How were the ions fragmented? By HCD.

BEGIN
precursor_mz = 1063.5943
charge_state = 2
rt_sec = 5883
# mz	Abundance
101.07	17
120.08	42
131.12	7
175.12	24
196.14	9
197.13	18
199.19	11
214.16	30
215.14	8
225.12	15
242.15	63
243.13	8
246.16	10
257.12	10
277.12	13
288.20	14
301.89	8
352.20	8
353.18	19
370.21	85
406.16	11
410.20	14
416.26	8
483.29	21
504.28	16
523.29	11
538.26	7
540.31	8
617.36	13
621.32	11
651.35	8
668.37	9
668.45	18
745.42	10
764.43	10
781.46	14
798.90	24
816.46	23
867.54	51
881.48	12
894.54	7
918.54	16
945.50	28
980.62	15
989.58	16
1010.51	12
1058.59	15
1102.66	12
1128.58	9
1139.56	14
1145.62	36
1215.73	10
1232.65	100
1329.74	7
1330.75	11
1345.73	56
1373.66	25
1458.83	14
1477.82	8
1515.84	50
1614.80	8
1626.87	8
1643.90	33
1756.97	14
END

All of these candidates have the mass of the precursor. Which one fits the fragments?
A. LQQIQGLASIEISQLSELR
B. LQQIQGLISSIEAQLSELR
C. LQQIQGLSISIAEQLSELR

Choose B, LQQIQGLISSIEAQLSELR. How many b and y ions does each candidate match? 15 for A, 20 for B and 18 for C.

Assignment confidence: 99%
Peak identities:
- immonium Q, 101.07
- y1, 175.12
- a2, 214.16
- internal-IE-CO, 215.14
- b2-NH3, 225.12
- b2, 242.15
- internal-IE, 243.13
- internal-QQ, 257.12
- y2, 288.20
- b3-H2O, 352.20
- b3-NH3, 353.18
- b3, 370.21
- b4, 483.29
- y4, 504.28
- y5, 617.36
- b6-NH3, 651.35
- b6, 668.37
- y6, 745.42
- b7-NH3, 764.43
- b7, 781.46
- y7, 816.46
- b8, 894.54
- y8, 945.50
- y9, 1058.59
- y10, 1145.62
- y11, 1232.65
- y12, 1345.73
- y14, 1515.84
- y15-NH3, 1626.87
- y15, 1643.90
- y16, 1756.97